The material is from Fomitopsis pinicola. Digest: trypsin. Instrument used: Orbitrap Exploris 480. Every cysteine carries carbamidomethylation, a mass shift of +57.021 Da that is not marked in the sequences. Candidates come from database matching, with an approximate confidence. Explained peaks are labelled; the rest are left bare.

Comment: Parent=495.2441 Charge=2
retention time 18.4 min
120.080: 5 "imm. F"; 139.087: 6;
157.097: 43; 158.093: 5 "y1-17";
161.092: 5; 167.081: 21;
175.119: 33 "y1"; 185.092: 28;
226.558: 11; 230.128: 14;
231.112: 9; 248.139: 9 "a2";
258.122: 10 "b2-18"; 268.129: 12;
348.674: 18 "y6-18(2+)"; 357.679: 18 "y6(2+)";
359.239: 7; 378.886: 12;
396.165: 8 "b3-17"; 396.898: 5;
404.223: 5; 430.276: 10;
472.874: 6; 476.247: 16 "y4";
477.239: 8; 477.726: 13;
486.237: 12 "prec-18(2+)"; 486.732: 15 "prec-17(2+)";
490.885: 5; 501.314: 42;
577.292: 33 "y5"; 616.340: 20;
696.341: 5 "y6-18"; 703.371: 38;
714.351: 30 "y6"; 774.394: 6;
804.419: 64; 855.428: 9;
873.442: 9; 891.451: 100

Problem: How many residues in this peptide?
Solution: 8 residues.

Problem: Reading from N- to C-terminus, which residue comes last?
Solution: R = arginine.

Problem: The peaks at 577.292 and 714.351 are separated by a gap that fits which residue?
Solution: For a gap of 137.059, the match is histidine (H), with residue mass 137.059.

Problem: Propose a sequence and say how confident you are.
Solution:
- QFHTTAER [0.99]

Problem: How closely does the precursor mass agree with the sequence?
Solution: The mass error is +1.0 ppm, as the calculated m/z is 495.2436.